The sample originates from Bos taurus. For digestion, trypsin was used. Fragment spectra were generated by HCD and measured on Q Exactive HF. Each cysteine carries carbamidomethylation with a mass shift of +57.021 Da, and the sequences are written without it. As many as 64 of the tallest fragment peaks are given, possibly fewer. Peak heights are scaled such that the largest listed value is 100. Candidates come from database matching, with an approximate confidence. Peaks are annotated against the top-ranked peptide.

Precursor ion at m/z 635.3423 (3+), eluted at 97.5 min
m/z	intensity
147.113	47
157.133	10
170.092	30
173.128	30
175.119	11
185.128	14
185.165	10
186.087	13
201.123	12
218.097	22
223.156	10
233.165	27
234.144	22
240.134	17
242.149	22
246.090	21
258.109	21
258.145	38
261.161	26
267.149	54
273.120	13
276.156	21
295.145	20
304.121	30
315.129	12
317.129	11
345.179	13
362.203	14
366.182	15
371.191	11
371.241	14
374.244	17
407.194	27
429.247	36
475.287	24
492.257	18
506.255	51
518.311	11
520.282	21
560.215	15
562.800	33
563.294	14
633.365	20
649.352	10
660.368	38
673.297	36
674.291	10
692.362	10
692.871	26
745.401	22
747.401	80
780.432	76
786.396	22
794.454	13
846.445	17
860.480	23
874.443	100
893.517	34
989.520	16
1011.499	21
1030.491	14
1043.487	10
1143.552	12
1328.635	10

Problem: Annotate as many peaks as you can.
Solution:
  147.113 y1
  242.149 b3
  258.145 y2-H2O
  276.156 y2
  374.244 int IFL
  407.194 y3
  506.255 b9++
  520.282 y4
  562.800 b10++
  633.365 y5
  692.871 b12++
  745.401 b7
  780.432 y6
  846.445 a8
  874.443 b8
  893.517 y7
  1011.499 b9

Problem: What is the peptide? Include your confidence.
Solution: {"GALREFAEHIFLLMEK": "almost certain, 99%"}
Likely also present: NMADQIIQEISGQIQSK, charge 3, m/z 634.99; its peaks: y2 234.144, b2 246.090, b3 317.129, y3 362.203, y4 475.287, b5 560.215, y6 660.368, b6 673.297, y7 747.401, y8 860.480, y9 989.520, b9 1043.487